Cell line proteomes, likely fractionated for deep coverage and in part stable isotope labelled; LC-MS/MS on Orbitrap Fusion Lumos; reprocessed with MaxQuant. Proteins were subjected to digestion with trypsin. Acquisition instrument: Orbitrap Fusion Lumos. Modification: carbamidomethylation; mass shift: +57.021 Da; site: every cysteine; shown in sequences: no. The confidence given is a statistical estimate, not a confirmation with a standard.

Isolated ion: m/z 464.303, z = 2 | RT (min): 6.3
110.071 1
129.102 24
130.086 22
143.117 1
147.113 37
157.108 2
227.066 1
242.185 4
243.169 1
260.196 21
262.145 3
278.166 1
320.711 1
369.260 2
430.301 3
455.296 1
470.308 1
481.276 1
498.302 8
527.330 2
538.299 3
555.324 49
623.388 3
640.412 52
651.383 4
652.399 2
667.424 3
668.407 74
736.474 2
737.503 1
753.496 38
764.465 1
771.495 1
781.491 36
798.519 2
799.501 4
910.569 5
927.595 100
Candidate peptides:
1) RIVEGILK, 99%
PTMs: none
Matched intensity: 94%
Bond coverage: 6 of 7
Neutral mass: 926.591 Da
Stretches of unproven order: I2-V3
Peaks accounted for: 129.102: y1-H2O; 130.086: y1-NH3; 147.113: y1; 242.185: y2-H2O; 243.169: y2-NH3; 260.196: y2; 278.166: b5++; 369.260: b3; 430.301: y4; 455.296: precursor-H2O++; 470.308: a4; 481.276: b4-NH3; 498.302: b4; 527.330: a5; 538.299: b5-NH3; 555.324: b5; 640.412: a6; 651.383: b6-NH3; 668.407: b6; 753.496: a7; 764.465: b7-NH3; 771.495: y7; 781.491: b7; 927.595: precursor